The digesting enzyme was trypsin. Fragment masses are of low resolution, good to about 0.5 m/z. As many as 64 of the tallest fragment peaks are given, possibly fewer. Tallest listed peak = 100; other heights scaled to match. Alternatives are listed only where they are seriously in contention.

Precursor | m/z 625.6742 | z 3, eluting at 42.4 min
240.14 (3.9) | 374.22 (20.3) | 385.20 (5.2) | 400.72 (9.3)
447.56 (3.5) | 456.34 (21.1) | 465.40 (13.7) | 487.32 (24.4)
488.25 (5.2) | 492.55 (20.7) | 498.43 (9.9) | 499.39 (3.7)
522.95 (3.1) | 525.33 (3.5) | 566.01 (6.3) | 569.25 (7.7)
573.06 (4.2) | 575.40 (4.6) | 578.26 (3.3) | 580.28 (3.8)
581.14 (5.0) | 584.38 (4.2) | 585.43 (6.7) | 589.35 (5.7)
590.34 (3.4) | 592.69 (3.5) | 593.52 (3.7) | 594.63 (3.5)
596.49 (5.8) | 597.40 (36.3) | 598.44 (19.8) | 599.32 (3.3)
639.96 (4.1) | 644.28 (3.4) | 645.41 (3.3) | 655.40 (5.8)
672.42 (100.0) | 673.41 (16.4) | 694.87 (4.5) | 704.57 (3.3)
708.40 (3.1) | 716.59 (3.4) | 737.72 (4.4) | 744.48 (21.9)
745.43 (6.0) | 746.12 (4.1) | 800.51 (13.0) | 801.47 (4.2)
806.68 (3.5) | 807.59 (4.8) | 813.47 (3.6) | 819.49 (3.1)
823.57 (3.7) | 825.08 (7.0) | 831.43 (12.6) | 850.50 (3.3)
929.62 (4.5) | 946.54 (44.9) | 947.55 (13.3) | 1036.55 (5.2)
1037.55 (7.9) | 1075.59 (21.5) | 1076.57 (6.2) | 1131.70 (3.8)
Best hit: RVEIVFSDEKGQLGAAR - almost certain
Mods: none
Elemental formula: C81H135N25O26
Mass error: -0.1 ppm
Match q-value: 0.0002
Observed mass: 1874.001 Da
Peaks accounted for: 374.22 y4, 487.32 y5, 672.42 y7, 800.51 y8, 400.72 y8²⁺, 929.62 y9, 465.40 y9²⁺, 522.95 y10²⁺, 1131.70 y11, 639.96 y12²⁺, 746.12 y14²⁺, 385.20 b3, 498.43 b4, 597.40 b5, 744.48 b6, 831.43 b7, 946.54 b8, 1075.59 b9, 694.87 b12²⁺, 655.40 y7-NH3, 456.34 y9-H2O²⁺, 813.47 b7-H2O, 488.25 y5 13C, 499.39 b4 13C, 673.41 y7 13C, 745.43 b6 13C, 947.55 b8 13C, 1076.57 b9 13C